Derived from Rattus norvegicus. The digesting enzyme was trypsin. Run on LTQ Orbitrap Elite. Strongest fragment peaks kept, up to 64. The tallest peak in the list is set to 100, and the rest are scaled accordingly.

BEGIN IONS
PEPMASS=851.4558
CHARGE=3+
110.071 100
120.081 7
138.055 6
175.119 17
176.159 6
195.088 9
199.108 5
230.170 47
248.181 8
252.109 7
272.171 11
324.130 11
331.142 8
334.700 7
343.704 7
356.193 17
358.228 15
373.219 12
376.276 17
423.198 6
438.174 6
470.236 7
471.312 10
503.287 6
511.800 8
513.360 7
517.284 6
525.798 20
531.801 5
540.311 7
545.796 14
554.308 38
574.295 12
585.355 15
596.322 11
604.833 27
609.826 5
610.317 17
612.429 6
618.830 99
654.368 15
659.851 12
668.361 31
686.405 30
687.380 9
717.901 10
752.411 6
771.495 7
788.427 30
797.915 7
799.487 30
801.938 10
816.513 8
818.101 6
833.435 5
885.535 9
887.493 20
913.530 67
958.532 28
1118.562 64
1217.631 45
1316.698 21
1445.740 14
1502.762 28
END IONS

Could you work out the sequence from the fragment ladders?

The neutral mass of the precursor (m/z 851.4558, 3+) is 2551.346 Da.

y fragments, read from the C-terminus, starting with one water and one proton (19.018):
y1 175.119: +156.101 = R
y3 373.219: +198.100 = perhaps P + T (order unknown)
y5 574.295: +201.076 = perhaps N + S (order unknown)
y6 687.380: +113.085 = L/I
y7 788.427: +101.047 = T
y8 887.493: +99.066 = V
y9 958.532: +71.039 = A
y10 1118.562: +160.030 = C(+57.02)
y11 1217.631: +99.069 = V
y12 1316.698: +99.067 = V
y13 1445.740: +129.042 = E
y14 1502.762: +57.022 = G
From the final y ion to the full peptide (MH+): 1049.59 = a gap that this step does not resolve

b fragments, read from the N-terminus, starting with one proton (1.007):
b1 358.228: +357.221 = Q with the terminal +229.16
b2 471.312: +113.084 = L/I
b3 585.355: +114.043 = N
b4 686.405: +101.050 = T
b5 799.487: +113.082 = L/I
b6 913.530: +114.043 = N

From b 913.530, y 1502.762 and the neutral mass: 137.07 = H

These steps get as far as [TMT6plex]-QLNTLNHGEVVC[Carbamidomethyl]AVTL[201.076 Da][198.100 Da]R, leaving the gaps open. Leu and Ile weigh the same, so both are written L.

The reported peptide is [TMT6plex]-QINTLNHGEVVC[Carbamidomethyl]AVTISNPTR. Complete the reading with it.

SN weighs 201.075, for the gap of 201.076.
PT weighs 198.100, for the gap of 198.100.
Its calculated mass is 2551.338 Da, and the precursor gives 2551.346.

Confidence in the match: 99%
Fragment ions: 110.071 [immonium H], 618.830 [b(9)++], 913.530 [b(6)], 1118.562 [y(10)], 230.170 [tag ion], 1217.631 [y(11)], 554.308 [b(8)++], 668.361 [b(10)++], 799.487 [b(5)], 788.427 [y(7)], 686.405 [b(4)], 1502.762 [y(14)], 958.532 [y(9)], 1316.698 [y(12)], 525.798 [b(7)++], 887.493 [y(8)], 610.317 [b(9)-NH3++], 356.193 [y(3)-NH3], 175.119 [y(1)], 358.228 [b(1)], 585.355 [b(3)], 545.796 [b(8)-NH3++], 1445.740 [y(13)], 373.219 [y(3)], 574.295 [y(5)], 659.851 [b(10)-NH3++], 324.130 [int(HGE)], 717.901 [b(11)++], 471.312 [b(2)], 687.380 [y(6)], 195.088 [int(HG)], 885.535 [a(6)], 331.142 [int(VC[Carbamidomethyl]A)], 771.495 [a(5)], 252.109 [int(NH)], 797.915 [b(12)++], 470.236 [y(4)-NH3], 423.198 [int(HGEV)], 438.174 [int(NHGE)], 517.284 [b(7)-NH3++], 609.826 [b(9)-H2O++], 833.435 [b(13)++], 199.108 [int(PT)]